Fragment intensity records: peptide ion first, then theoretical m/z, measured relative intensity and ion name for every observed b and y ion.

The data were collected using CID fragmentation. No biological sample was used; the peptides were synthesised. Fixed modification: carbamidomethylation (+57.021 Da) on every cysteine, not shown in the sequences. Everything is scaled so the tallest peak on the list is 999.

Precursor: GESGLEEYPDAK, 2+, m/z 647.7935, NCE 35
<peaks>
[187.0713, 17] = b2
[218.1499, 121] = y2
[274.1034, 61] = b3
[331.1248, 21] = b4
[333.1768, 33] = y3
[426.1927, 163] = y7^2
[430.2296, 822] = y4
[444.2089, 229] = b5
[482.7347, 30] = y8^2
[511.2455, 10] = y9^2
[554.7615, 859] = y10^2
[573.2515, 185] = b6
[593.2930, 596] = y5
[619.2828, 10] = y11^2
[702.2941, 230] = b7
[722.3356, 544] = y6
[851.3781, 999] = y7
[865.3574, 540] = b8
[962.4102, 37] = b9
[964.4622, 100] = y8
[1021.4836, 202] = y9
[1077.4371, 136] = b10
[1108.5157, 193] = y10
[1148.4742, 91] = b11
</peaks>

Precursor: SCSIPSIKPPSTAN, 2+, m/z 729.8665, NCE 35
<peaks>
[248.0699, 26] = b2
[305.1456, 1] = y3
[335.1020, 36] = b3
[392.1776, 1] = y4
[414.2347, 1] = y8^2
[448.1860, 91] = b4
[489.2303, 4] = y5
[506.2771, 24] = y10^2
[534.2813, 1] = b10^2
[545.2388, 8] = b5
[562.8192, 12] = y11^2
[586.2831, 85] = y6
[606.3351, 4] = y12^2
[628.3212, 4] = b12^2
[632.2708, 7] = b6
[663.8397, 33] = b13^2
[686.3505, 7] = y13^2
[714.3781, 167] = y7
[745.3549, 61] = b7
[827.4622, 15] = y8
[873.4499, 43] = b8
[914.4942, 17] = y9
[970.5026, 3] = b9
[1011.5469, 999] = y10
[1067.5554, 1] = b10
[1124.6310, 10] = y11
[1154.5874, 4] = b11
[1211.6631, 25] = y12
[1255.6351, 7] = b12
[1326.6722, 4] = b13
</peaks>

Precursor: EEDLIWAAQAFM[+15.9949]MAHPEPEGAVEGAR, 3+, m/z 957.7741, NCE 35
<peaks>
[301.6665, 2] = y6^2
[303.1775, 3] = y3
[330.1772, 4] = y7^2
[374.1194, 9] = b3
[432.2201, 8] = y4
[443.2249, 10] = y9^2
[487.2035, 32] = b4
[531.2885, 7] = y5
[556.2725, 12] = y11^2
[600.2875, 75] = b5
[602.3256, 14] = y6
[624.8020, 20] = y12^2
[659.3471, 22] = y7
[660.3206, 36] = y13^2
[725.8408, 6] = y14^2
[786.3668, 75] = b6
[788.3897, 9] = y8
[799.3585, 97] = y15^2
[857.4039, 72] = b7
[872.8927, 191] = y16^2
[880.8922, 27] = b15^2
[885.4424, 23] = y9
[908.4113, 177] = y17^2
[928.4411, 54] = b8
[972.4406, 101] = y18^2
[993.9399, 9] = b17^2
[1007.9591, 365] = y19^2
[1014.4850, 8] = y10
[1042.4662, 20] = b18^2
[1043.4777, 415] = y20^2
[1056.4996, 28] = b9
[1106.9875, 10] = b19^2
[1111.5378, 39] = y11
[1127.5367, 48] = b10
[1135.4983, 20] = b20^2
[1136.5173, 999] = y21^2
[1193.0593, 181] = y22^2
[1220.5510, 7] = b22^2
[1248.5967, 29] = y12
[1249.6014, 61] = y23^2
[1274.6052, 29] = b11
[1285.0724, 13] = b23^2
[1307.1149, 36] = y24^2
[1313.5830, 10] = b24^2
[1319.6339, 3] = y13
[1371.6361, 12] = y25^2
[1421.6406, 1] = b12
[1450.6743, 1] = y14
[1552.6810, 1] = b13
[1623.7181, 8] = b14
</peaks>

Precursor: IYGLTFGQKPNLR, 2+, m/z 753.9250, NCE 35
<peaks>
[277.1547, 83] = b2
[288.2030, 30] = y2
[334.1761, 209] = b3
[378.2298, 8] = y6^2
[402.2459, 44] = y3
[406.7405, 34] = y7^2
[447.2602, 22] = b4
[480.2747, 76] = y8^2
[499.2987, 999] = y4
[530.7985, 315] = y9^2
[548.3079, 51] = b5
[553.3057, 20] = b10^2
[587.3406, 175] = y10^2
[610.3271, 31] = b11^2
[615.8513, 975] = y11^2
[627.3937, 380] = y5
[666.8691, 30] = b12^2
[695.3763, 88] = b6
[697.3830, 571] = y12^2
[755.4523, 1] = y6
[812.4737, 756] = y7
[880.4564, 121] = b8
[959.5421, 794] = y8
[1008.5513, 140] = b9
[1060.5898, 785] = y9
[1105.6040, 19] = b10
[1173.6738, 40] = y10
[1219.6470, 21] = b11
[1230.6953, 250] = y11
[1332.7311, 63] = b12
[1393.7587, 6] = y12
</peaks>